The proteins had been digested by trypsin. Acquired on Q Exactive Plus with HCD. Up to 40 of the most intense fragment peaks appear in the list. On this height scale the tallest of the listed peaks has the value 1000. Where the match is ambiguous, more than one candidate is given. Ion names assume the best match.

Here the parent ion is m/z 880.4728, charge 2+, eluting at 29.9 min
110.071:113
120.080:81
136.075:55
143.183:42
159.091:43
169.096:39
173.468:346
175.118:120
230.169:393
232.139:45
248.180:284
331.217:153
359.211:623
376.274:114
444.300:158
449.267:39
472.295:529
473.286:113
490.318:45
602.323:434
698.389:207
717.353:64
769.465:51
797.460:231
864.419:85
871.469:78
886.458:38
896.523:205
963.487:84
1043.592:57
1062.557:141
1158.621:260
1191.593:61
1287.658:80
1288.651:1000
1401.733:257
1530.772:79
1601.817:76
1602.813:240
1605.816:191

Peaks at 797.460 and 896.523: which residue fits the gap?
gap=99.063; residue=valine (V); residue mass=99.068

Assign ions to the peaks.
y1 +R (175.12), y2 +G (232.14), y4 +QL (473.29), y5 +E (602.32), y6 +D (717.35), y7 +F (864.42), y8 +V (963.49), y9 +V (1062.56), y10 +E (1191.59), y11 +P (1288.65), y12 +L (1401.73), b1 +[TMT6plex]-E (359.21), b2 +L (472.30), b4 +PE (698.39), b5 +V (797.46), b6 +V (896.52), b7 +F (1043.59), b8 +D (1158.62), b9 +E (1287.66), a1 (331.22), a2 (444.30), a5 (769.47), precursor-18(2+) (871.47), Imm-F (120.08), tag ion (230.17)

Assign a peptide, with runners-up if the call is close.
1. [TMT6plex]-ELPEVVFDEQLGR: confident

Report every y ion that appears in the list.
y1, y2, y4, y5, y6, y7, y8, y9, y10, y11 and y12.

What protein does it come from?
tRNA (guanine(26)-N(2))-dimethyltransferase (CTHT_0038300, G0S8J4, Chaetomium thermophilum), residues 655 to 667.

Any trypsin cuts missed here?
No, none.

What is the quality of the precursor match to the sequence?
Compared with the calculated m/z (880.4750), the error amounts to -2.5 ppm.